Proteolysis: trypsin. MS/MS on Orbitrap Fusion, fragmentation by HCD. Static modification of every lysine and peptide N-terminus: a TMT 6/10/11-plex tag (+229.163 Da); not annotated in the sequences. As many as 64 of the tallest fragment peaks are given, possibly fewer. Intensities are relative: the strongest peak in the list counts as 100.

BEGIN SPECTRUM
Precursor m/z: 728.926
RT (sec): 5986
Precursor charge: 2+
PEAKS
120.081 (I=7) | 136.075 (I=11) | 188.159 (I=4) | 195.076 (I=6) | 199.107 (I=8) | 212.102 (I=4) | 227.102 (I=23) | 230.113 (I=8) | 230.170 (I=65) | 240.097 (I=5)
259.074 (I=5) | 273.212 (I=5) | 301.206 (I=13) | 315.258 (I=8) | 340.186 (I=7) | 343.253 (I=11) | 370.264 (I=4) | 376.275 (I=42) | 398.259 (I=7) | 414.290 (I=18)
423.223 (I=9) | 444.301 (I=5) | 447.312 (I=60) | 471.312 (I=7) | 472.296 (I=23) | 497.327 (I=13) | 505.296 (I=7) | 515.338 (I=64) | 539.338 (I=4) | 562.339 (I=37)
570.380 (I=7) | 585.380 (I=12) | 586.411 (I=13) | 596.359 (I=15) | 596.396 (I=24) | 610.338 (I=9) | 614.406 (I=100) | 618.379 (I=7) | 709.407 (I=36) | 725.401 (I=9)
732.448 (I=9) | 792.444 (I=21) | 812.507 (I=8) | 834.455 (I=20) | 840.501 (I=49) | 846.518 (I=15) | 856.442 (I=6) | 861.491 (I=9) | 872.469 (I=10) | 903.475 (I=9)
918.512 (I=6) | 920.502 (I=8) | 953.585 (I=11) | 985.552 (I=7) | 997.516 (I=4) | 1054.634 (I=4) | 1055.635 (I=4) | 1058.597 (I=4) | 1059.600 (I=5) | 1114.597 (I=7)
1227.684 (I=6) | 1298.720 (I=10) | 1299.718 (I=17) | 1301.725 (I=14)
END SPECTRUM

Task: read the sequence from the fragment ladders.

The precursor, m/z 728.926 with charge state 2+, has neutral mass 1455.837 Da.

Reading from the C-terminal end, the y series starts at water plus a proton (19.018):
y1 376.275: +357.257 = K(+229.16)
y2 539.338: +163.063 = Y
y3 596.359: +57.021 = G
y4 725.401: +129.042 = E
y5 872.469: +147.068 = F
y6 985.552: +113.083 = L/I
y7 1114.597: +129.045 = E
From the last y ion to the whole peptide (MH+): 342.25 = L/I with the terminal +229.16

From a start of one proton (1.007), the b ions read from the N-terminal end:
b1 343.253: +342.246 = L/I with the terminal +229.16
b2 472.296: +129.043 = E
b3 585.380: +113.084 = L/I
b4 732.448: +147.068 = F
b5 861.491: +129.043 = E
b6 918.512: +57.021 = G
From: last b ion; to: whole peptide (MH+ - H2O); difference: 520.32 = a gap that could be K(+229.16) + Y

The peptide that matches is LELFEGYK, with a calculated mass of 1455.838 Da. These steps cannot tell L from I.

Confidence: confident
Annotated peaks:
120.081 immonium F
136.075 immonium Y
230.170 tag ion
315.258 a(1)
343.253 b(1)
376.275 y(1)
444.301 a(2)
472.296 b(2)
539.338 y(2)
585.380 b(3)
596.359 y(3)
725.401 y(4)
732.448 b(4)
861.491 b(5)
872.469 y(5)
918.512 b(6)
985.552 y(6)
1114.597 y(7)